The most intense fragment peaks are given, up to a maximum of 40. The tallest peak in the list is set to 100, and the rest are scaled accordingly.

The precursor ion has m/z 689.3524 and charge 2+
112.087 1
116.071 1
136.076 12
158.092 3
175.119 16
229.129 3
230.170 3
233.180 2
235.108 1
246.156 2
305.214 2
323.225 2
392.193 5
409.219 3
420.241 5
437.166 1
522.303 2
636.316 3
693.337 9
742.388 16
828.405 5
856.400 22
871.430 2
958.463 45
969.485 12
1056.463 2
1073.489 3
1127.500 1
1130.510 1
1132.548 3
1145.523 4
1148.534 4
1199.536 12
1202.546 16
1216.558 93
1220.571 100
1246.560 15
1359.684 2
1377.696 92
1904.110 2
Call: (+304.21)-DSEGYIYAR [99%]
PTMs: a TMTpro tag on the N-terminus | Formula: C55[13C]7H93N13[15N]2O20 | Mass error: +0.4 ppm | Explained intensity: 50% | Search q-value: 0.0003
Fragment matches: 112.09 is R-NH3 immonium | 136.08 is Y immonium | 158.09 is y(1)-NH3 | 175.12 is y(1) | 229.13 is y(2)-NH3 | 246.16 is y(2) | 305.21 is cleaved tag | 392.19 is y(3)-NH3 | 409.22 is y(3) | 420.24 is b(1) | 437.17 is internal-SEGY | 522.30 is y(4) | 636.32 is b(3) | 693.34 is b(4) | 742.39 is y(6) | 828.41 is a(5) | 856.40 is b(5) | 871.43 is y(7) | 958.46 is y(8) | 969.49 is b(6) | 1132.55 is b(7) | 1377.70 is precursor

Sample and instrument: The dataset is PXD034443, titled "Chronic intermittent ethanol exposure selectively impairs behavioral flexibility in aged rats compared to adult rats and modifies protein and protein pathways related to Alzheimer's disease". Material from Rattus norvegicus was analysed. Sample details: material: hippocampus; time: aged (70 weeks old at start); tmt mix: ethanol gavage and water gavage rats; fraction: 13. Digestion: trypsin. The spectra were recorded on Q Exactive HF.